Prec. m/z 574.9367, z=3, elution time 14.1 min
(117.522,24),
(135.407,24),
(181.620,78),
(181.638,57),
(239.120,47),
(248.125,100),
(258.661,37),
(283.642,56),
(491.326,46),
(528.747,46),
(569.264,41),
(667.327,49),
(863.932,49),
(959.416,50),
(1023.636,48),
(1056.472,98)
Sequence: RHNSATPDEQTHMAK
Estimated confidence: highly likely
Modifications: none
Mass error: -1.2 ppm
Bond coverage: 4 of 14
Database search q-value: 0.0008
Measured neutral mass: 1721.788 Da
Order taken from the database: R1-S4, D8-K15
Annotation:
* 248.125 = b4 2+
* 1056.472 = y9
* 283.642 = b5 2+
* 959.416 = y8
* 667.327 = b6
* 239.120 = b4-H2O 2+
* 528.747 = y9 2+
* 569.264 = prec-NH3 3+

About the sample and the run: Sample origin: Arabidopsis thaliana. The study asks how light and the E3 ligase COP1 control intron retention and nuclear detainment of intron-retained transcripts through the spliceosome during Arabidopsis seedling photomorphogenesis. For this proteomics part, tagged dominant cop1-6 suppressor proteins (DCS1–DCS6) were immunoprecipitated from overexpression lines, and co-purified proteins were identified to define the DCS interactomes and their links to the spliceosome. The proteins had been digested by trypsin. Which instrument and fragmentation? Orbitrap Fusion and HCD.